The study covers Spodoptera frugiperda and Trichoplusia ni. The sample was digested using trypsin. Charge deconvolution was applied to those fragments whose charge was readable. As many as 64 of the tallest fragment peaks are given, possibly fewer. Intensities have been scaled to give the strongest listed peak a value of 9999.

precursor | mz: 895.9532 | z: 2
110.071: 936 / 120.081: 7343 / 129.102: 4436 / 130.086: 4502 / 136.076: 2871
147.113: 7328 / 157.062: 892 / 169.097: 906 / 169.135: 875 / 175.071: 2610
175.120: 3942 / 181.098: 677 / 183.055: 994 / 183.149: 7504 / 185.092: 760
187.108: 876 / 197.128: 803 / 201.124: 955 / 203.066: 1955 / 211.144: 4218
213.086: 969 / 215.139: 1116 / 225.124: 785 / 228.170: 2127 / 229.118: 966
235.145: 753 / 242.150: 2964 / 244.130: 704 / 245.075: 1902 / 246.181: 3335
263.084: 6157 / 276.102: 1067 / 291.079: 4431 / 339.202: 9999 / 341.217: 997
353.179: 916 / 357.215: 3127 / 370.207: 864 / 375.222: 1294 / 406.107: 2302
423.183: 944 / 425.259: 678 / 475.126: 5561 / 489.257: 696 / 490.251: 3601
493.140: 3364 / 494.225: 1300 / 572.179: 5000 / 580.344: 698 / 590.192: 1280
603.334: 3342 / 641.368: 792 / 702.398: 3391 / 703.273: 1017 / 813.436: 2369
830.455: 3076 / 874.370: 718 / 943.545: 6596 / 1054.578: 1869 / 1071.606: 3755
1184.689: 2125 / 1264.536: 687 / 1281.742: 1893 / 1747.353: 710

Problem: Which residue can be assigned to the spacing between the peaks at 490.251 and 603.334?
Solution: A residue mass of 113.084, that of leucine or isoleucine (L/I), matches the observed gap of 113.083.

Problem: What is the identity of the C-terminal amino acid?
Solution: Lysine [K].

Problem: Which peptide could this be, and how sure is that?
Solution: C(+57.02)FDSPLQLQVLDEVK - 99%

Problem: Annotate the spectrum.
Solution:
147.113	y1
246.181	y2
375.222	y3
490.251	y4
603.334	y5
702.398	y6
830.455	y7
943.545	y8
1071.606	y9
1184.689	y10
1281.742	y11
641.368	y11^2
129.102	y1-H2O
130.086	y1-NH3
228.170	y2-H2O
357.215	y3-H2O
813.436	y7-NH3
1054.578	y9-NH3
339.202	PLQ internal
341.217	LQV internal
370.207	QLQ internal
580.344	PLQLQ internal
120.081	imm F